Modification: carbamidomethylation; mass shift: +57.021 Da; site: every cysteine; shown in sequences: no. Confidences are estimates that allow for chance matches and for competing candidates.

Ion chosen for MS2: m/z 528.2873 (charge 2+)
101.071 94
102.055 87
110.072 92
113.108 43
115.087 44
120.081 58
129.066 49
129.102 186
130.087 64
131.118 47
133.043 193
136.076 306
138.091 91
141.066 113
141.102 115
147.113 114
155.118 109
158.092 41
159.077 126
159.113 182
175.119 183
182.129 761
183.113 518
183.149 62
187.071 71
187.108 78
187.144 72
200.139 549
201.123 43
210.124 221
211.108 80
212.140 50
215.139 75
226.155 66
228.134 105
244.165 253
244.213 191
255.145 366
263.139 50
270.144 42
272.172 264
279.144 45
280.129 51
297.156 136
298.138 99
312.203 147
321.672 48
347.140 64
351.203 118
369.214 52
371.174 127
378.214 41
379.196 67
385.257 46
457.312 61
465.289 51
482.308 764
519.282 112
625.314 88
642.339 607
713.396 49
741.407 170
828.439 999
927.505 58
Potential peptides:
* QVSVCPLPR, probability 0.99
Modified residues: only the fixed ones; Theoretical neutral mass: 1054.5593 Da; Precursor error: +0.7 ppm; Backbone bonds with an ion: 8 of 8; Stretches of unproven order: none
Matched peaks:
m/z 828.439: y7
m/z 482.308: y4
m/z 642.339: y5
m/z 200.139: a2
m/z 255.145: y2-NH3
m/z 272.172: y2
m/z 210.124: b2-H2O
m/z 133.043: Imm-C(cam)
m/z 175.119: y1
m/z 159.113: internal VS-CO
m/z 741.407: y6
m/z 297.156: b3-H2O
m/z 371.174: internal CPL
m/z 519.282: precursor-H2O++
m/z 228.134: b2
m/z 298.138: b3-NH3
m/z 101.071: a1
m/z 625.314: y5-NH3
m/z 211.108: b2-NH3
m/z 187.108: internal VS
m/z 347.140: internal SVC
m/z 927.505: y8
m/z 321.672: y5++
m/z 385.257: y3
m/z 158.092: y1-NH3

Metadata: In terms of species, the sample is from Homo sapiens. Recorded for this sample: material: primary macrophages; treatment: uninfected; time: 6 h; extract: phosphopeptide enrichment (iron affinity); method: Q Exactive positive DDA top10 HCD, 110 min gradient. MS2 fragmentation method: HCD.